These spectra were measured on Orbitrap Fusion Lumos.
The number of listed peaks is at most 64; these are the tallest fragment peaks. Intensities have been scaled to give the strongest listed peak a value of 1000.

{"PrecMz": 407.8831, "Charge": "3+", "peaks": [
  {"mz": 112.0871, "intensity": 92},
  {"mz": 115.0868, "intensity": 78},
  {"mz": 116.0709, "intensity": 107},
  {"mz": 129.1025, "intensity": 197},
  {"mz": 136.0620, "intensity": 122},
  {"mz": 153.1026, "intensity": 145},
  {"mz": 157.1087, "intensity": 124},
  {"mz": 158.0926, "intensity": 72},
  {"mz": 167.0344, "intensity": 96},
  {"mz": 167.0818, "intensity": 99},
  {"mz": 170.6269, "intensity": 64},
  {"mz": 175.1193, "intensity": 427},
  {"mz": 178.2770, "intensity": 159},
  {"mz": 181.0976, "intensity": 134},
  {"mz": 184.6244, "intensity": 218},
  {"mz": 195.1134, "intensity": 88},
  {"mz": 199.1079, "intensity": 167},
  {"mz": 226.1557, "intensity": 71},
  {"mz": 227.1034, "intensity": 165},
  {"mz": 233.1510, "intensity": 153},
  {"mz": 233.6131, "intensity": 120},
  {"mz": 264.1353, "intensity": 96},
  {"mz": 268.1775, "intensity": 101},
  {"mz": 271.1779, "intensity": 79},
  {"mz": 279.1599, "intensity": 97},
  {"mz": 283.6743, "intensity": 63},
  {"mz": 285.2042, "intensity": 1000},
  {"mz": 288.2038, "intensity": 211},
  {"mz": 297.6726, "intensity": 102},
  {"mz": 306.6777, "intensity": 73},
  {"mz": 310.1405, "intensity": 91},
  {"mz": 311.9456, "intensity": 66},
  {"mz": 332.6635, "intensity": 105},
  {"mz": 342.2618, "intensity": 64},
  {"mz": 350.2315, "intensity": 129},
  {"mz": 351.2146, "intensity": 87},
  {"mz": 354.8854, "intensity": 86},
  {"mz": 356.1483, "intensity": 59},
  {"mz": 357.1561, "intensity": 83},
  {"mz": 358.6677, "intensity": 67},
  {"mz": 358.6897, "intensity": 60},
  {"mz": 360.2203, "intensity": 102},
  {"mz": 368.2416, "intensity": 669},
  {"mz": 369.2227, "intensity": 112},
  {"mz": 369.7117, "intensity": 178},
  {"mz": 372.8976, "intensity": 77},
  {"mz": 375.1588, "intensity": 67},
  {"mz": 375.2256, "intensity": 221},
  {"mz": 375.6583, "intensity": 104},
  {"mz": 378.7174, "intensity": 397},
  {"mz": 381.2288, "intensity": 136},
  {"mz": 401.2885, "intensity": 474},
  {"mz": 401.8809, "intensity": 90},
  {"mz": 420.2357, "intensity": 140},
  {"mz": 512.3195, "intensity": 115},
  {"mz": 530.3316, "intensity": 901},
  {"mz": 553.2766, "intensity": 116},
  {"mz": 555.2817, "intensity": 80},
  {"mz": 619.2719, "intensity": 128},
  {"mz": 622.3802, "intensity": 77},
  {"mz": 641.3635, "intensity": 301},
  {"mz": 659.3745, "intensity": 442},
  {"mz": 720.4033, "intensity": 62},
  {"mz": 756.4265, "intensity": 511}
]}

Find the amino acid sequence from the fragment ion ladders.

Given a precursor m/z of 407.8831 and a charge of 3+, the neutral mass equals 1220.627 Da.

y series (read from the C-terminus; start 19.018, water plus a proton):
y1 175.1193: +156.1015 = R
y2 288.2038: +113.0845 = L/I
y3 401.2885: +113.0847 = L/I
y4 530.3316: +129.0431 = E
y5 659.3745: +129.0429 = E
y6 756.4265: +97.0520 = P
Last y -> MH+ (whole peptide): 465.21 = a gap (residues unknown)

From these steps alone: <465.21>PEELLR. Leu and Ile weigh the same, so both are written L.

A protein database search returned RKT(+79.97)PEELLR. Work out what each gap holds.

465.21: RKT(+79.97), 465.210 by calculation
Whole peptide: calculated 1220.628 Da, measured 1220.627.

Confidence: high
Peak labels: 112.0871 [imm R-NH3], 157.1087 [y1-H2O+], 158.0926 [y1-NH3+], 175.1193 [y1+], 184.6244 [b3-H3PO4++], 199.1079 [int. PE-CO], 227.1034 [int. PE], 233.1510 [b4-H3PO4++], 233.6131 [b3++], 268.1775 [b2-NH3+], 271.1779 [y2-NH3+], 285.2042 [b2+], 288.2038 [y2+], 297.6726 [b5-H3PO4++], 356.1483 [int. PEE], 368.2416 [b3-H3PO4+], 369.7117 [y6-H2O++], 375.2256 [parent-H3PO4+++], 378.7174 [y6++], 401.2885 [y3+], 401.8809 [parent-H2O+++], 420.2357 [y7-H3PO4++], 512.3195 [y4-H2O+], 530.3316 [y4+], 641.3635 [y5-H2O+], 659.3745 [y5+], 756.4265 [y6+]